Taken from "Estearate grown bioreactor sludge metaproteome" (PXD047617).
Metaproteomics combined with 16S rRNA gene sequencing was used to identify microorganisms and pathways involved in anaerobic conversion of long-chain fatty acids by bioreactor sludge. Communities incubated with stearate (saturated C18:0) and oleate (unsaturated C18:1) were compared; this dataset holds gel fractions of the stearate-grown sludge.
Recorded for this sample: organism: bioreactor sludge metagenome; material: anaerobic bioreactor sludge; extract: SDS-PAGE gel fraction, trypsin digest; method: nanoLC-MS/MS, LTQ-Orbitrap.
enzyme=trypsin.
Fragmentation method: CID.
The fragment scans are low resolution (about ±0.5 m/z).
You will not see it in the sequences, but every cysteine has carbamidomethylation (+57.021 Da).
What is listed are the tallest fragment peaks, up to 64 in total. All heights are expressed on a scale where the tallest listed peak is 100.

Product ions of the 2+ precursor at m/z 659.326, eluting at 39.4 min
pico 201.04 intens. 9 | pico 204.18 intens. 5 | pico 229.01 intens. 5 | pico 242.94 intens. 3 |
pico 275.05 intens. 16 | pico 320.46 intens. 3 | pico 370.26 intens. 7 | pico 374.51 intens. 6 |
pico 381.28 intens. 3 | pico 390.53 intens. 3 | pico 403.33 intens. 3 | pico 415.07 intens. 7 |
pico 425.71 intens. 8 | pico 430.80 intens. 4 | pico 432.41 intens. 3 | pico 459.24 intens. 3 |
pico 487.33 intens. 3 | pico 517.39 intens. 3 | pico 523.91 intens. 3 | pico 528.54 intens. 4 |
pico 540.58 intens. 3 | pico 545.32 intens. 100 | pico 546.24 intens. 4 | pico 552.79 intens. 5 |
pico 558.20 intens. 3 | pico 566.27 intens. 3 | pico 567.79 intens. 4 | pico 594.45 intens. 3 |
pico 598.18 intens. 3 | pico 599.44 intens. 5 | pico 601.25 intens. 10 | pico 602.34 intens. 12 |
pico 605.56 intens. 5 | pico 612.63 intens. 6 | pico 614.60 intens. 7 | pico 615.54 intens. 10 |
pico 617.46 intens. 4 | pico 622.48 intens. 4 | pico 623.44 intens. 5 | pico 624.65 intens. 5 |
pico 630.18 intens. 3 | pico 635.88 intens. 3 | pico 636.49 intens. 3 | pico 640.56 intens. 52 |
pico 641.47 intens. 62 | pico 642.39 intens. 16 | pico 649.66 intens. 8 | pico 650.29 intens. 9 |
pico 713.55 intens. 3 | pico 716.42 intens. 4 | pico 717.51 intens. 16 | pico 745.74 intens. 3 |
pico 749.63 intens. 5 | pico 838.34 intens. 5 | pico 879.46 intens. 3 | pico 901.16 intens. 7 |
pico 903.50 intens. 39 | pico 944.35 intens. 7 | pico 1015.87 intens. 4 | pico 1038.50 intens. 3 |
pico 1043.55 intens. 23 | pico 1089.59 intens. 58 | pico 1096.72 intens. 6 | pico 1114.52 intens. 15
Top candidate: DIWWDDLVAGK
Conf.: 0.99
PTMs: none
Calculated mass: 1316.6401 Da
Order not shown by the fragments: D1-I2, G10-K11
Peak annotations: 545.32 [y9(2+)], 1089.59 [y9], 903.50 [y8], 1043.55 [b8], 275.05 [y3], 717.51 [y7], 1114.52 [b9], 602.34 [y6], 601.25 [b4], 650.29 [p-H2O(2+)], 201.04 [a2], 415.07 [b3], 944.35 [b7], 229.01 [b2], 204.18 [y2], 716.42 [b5], 487.33 [y5]